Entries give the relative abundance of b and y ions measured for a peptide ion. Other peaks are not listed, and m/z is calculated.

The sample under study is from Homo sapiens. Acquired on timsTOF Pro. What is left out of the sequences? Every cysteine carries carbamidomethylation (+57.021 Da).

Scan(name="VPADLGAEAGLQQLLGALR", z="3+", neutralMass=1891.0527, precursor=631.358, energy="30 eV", peak_list={288.203: (89, "y2"), 383.193: (11, "b4"), 416.262: (74, "y4"), 449.777: (58, "y8^2"), 496.277: (32, "b5"), 529.346: (33, "y5"), 624.335: (30, "b7"), 642.430: (41, "y6"), 753.378: (100, "b8"), 770.488: (38, "y7"), 824.415: (40, "b9"), 881.436: (43, "b10"), 898.547: (14, "y8"), 994.520: (45, "b11"), 1068.652: (37, "y10"), 1122.579: (43, "b12"), 1250.638: (53, "b13")})

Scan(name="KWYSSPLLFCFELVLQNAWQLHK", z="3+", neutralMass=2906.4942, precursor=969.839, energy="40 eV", peak_list={283.142: (92, "b4^2"), 315.182: (100, "b2"), 652.309: (61, "b5"), 779.874: (82, "b12^2"), 862.446: (26, "b7"), 885.950: (48, "b14^2"), 893.459: (80, "y14^2"), 1122.598: (42, "b9"), 1128.604: (61, "y18^2")})

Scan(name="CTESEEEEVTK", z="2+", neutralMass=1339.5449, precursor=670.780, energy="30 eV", peak_list={262.086: (52, "b2"), 347.229: (81, "y3"), 391.128: (86, "b3"), 476.271: (67, "y4"), 478.160: (41, "b4"), 605.314: (53, "y5"), 607.203: (100, "b5"), 734.357: (70, "y6"), 736.245: (6, "b6"), 863.399: (52, "y7"), 865.288: (70, "b7"), 950.431: (87, "y8"), 994.331: (63, "b8"), 1079.474: (33, "y9"), 1093.399: (27, "b9"), 1180.522: (37, "y10")})

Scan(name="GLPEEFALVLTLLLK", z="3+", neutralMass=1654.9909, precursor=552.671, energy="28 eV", peak_list={587.413: (55, "y5"), 700.497: (78, "y6"), 799.565: (37, "y7"), 857.440: (100, "b8"), 956.509: (71, "b9"), 983.686: (55, "y9"), 1130.755: (29, "y10")})

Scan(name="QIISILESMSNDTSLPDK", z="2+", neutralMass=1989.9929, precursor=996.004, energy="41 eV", peak_list={242.150: (50, "b2"), 355.234: (19, "b3"), 359.193: (40, "y3"), 442.266: (21, "b4"), 472.277: (57, "y4"), 555.350: (4, "b5"), 559.309: (49, "y5"), 660.356: (33, "y6"), 668.434: (100, "b6"), 775.383: (4, "y7"), 797.477: (26, "b7"), 884.509: (35, "b8"), 889.426: (11, "y8"), 976.458: (37, "y9"), 1015.549: (5, "b9"), 1107.499: (46, "y10"), 1194.531: (14, "y11"), 1436.657: (25, "y13")})

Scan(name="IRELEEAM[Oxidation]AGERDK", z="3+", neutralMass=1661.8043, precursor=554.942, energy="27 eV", peak_list={338.175: (68, "y6^2"), 411.692: (71, "y7^2"), 418.241: (30, "y3"), 494.742: (100, "b8^2"), 512.319: (31, "b4"), 604.305: (50, "y5"), 641.362: (83, "b5"), 675.342: (52, "y6"), 770.404: (58, "b6"), 822.377: (54, "y7"), 841.441: (39, "b7")})